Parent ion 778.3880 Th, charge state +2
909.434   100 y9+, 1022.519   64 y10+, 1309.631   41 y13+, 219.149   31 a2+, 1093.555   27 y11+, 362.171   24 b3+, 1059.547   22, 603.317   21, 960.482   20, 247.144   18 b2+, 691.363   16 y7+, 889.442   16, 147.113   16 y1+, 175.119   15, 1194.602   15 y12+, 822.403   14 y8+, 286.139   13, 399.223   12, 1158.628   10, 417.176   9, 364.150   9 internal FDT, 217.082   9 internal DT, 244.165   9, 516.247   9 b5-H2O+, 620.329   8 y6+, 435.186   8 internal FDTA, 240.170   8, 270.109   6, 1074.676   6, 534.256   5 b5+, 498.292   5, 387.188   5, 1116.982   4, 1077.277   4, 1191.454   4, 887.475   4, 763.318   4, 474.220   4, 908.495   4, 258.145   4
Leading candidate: VFDTALSMAGSSELK
Probability correct: 99%
Lower-ranked matches: n/a
Monoisotopic mass: 1554.7600 Da; Precursor error: +1.0 ppm; Explained intensity: 66%; Bonds covered: 9 of 14; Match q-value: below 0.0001; Source protein: Nuclear exosome regulator NRDE2 (Nrde2, Q80XC6); Neutral mass: 1554.761 Da; Stretches of unproven order: V1-F2, G10-L14

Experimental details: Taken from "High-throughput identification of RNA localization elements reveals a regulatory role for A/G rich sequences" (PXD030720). Species of origin: Mus musculus. The sample: material: RNA pull-down eluate from differentiated neuronal cell lysate; extract: desthiobiotinylated RNA affinity purification. Protease for the digest: trypsin. MS instrument: Q Exactive HF. Charge deconvolution was applied to those fragments whose charge was readable.